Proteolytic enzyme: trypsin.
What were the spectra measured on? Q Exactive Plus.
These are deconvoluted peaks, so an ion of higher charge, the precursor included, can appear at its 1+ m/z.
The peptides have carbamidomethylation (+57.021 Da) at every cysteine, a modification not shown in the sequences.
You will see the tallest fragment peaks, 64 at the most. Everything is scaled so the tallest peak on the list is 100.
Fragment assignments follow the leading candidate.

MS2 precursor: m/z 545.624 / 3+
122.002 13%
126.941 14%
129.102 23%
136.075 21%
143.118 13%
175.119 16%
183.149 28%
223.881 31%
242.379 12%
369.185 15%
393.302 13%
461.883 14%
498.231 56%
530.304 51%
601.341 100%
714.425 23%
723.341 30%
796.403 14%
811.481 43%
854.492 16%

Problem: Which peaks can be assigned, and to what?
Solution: 175.12 y1; 530.30 y5; 601.34 y6; 714.43 y7; 811.48 y8; 369.19 b3; 498.23 b4; 723.34 b6

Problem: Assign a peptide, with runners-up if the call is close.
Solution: RPDEPQTPLAGLNAR, probability 0.99

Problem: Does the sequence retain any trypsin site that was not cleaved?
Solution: No, none.

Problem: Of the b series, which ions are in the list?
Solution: b3, b4 and b6.